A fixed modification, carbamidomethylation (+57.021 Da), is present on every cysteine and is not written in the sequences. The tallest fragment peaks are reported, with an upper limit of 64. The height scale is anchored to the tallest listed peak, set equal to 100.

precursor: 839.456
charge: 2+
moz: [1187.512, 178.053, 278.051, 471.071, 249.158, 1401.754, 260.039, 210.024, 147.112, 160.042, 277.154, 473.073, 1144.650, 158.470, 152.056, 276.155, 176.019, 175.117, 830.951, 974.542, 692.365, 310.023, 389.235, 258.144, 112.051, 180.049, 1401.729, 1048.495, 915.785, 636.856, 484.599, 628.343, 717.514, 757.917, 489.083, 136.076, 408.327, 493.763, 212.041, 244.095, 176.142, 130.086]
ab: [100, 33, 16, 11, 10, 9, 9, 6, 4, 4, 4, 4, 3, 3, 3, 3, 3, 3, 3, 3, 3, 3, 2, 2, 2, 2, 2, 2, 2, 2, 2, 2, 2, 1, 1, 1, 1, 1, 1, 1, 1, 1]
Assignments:
147.112 y1 +K
276.155 y2 +E
389.235 y3 +L
974.542 y8
1144.650 y10 +GL
636.856 y11^2 +Q
1401.754 y12 +E
757.917 y13^2 +I
277.154 b2 +YI
130.086 y1-NH3
258.144 y2-H2O
628.343 y11-NH3^2
692.365 y12-H2O^2
249.158 a2
830.951 prec-NH3^2
136.076 immonium Y
Candidate peptides: {"YIEQGLSKEQILEK": "99%"}
Molecular formula: C75H124N18O25 | Calculated mass: 1676.8985 Da | Intensity explained: 20% | Backbone bonds with an ion: 8 of 13 | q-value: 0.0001 | Taxon: Escherichia coli | Measured neutral mass: 1676.897 Da | Order not fixed by the main ion series: G5-L6, S7-I11

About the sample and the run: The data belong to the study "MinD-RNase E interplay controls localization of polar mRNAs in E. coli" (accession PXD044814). The sample under study is from Escherichia coli. Minicells purified and lysed; anti-GFP pull-down of MS2-GFP-bound mRNA-protein complexes; on-bead trypsin digestion, C18 stage tips; nano-UPLC (Easy-nLC1000) 240-min gradient on Q Exactive Plus, HCD; MaxQuant/Perseus analysis. Sample conditions: strain: chi1488 (minicell-producing); material: minicells (cell poles); extract: anti-GFP pull-down of MS2-GFP-bound RNA, on-bead tryptic digest. Peptides were generated by digestion with trypsin. For these measurements the instrument was Q Exactive Plus. Note that fragments of known charge are reported as if singly charged.